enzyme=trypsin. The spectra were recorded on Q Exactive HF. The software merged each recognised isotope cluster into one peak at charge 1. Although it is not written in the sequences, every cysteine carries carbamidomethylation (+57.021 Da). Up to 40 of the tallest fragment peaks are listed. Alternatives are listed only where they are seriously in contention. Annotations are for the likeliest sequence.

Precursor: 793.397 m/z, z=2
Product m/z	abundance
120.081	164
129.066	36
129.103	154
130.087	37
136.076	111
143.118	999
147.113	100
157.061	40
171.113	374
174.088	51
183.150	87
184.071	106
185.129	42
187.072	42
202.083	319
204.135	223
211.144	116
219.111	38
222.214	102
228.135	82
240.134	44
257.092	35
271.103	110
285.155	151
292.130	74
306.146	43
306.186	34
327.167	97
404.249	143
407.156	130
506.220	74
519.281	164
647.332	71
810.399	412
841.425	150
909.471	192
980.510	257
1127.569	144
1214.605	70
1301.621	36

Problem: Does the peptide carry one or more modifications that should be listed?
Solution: No, nothing to report.

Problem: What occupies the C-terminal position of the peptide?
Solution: Lysine, symbol K.

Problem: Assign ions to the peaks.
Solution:
147.113 y1
204.135 y2
404.249 y4
519.281 y5
647.332 y6
810.399 y7
909.471 y8
980.510 y9
1127.569 y10
1214.605 y11
1301.621 y12
171.113 b2
285.155 b3
129.103 y1-H2O
130.087 y1-NH3
143.118 a2
174.088 internal NS-CO
184.071 internal NS-H2O
202.083 internal NS
219.111 internal FA
228.135 internal IN
292.130 internal YQ
306.146 internal SFA
407.156 internal YQD
120.081 imm(F)
136.076 imm(Y)

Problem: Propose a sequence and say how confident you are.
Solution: GINSSFAVYQDVTGK
How sure: 99%
Runners-up: none close

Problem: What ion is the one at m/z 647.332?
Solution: The identity of the m/z 647.332 peak is y6: the last 6 residues (QDVTGK), charge 1+.

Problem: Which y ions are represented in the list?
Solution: y1, y2, y4, y5, y6, y7, y8, y9, y10, y11 and y12.

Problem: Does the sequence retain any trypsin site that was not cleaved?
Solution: No missed sites.

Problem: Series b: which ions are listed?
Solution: b2 and b3.